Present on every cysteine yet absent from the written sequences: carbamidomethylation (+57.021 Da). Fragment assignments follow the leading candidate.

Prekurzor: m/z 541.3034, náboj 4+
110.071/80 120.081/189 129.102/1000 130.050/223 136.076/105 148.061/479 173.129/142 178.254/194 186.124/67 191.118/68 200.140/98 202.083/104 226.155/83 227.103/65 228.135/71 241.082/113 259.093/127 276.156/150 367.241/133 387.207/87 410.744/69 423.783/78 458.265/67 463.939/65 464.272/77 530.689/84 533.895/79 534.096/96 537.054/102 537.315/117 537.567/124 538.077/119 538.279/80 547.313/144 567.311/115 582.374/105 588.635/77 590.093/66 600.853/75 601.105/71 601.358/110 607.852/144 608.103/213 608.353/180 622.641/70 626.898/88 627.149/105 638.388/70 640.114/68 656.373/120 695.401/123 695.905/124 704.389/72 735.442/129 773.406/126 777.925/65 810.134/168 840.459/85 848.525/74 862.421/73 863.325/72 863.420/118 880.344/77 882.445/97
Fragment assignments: 148.061 (y1 +E); 276.156 (y2 +K); 547.313 (y5 +TAV); 773.406 (y7 +PE); 387.207 (y7++); 582.374 (b6); 410.744 (b8++ +HT); 695.401 (b13++); 463.939 (b13+++); 130.050 (y1-H2O); 110.071 (H immonium); 464.272 (b13+++ 13C); 695.905 (b13++ 13C)
What it could be:
1. AARLGIHTIKVNDPETAVKE (confidence 90%)
Modified residues: none
Error: -0.5 ppm
Matched intensity: 23%
Bonds covered: 6 of 19
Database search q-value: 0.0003
Protein match: Acyl-CoA dehydrogenase family member 10 (ACAD10, Q6JQN1)
Location: 221-240
Taxon: Homo sapiens
Observed mass: 2161.184 Da
Residues whose order the peaks leave open: A1-I6, H7-T8, I9-D13, P14-E15, T16-V18

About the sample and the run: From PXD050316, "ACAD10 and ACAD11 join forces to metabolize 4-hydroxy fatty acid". Sample source (organism): Homo sapiens. HA/SBP-tagged ACAD10 affinity-purified from HepG2 lysate with anti-HA or streptavidin beads; S-Trap digestion with trypsin/LysC; nano-LC reversed-phase C18 gradient; Orbitrap Fusion Lumos DDA with HCD, Orbitrap MS1/MS2; Proteome Discoverer Sequest search. Conditions of this sample: material: cell lysate affinity pull-down; extract: anti-HA pull-down. The spectra come from Orbitrap Fusion Lumos, and fragmentation was by HCD.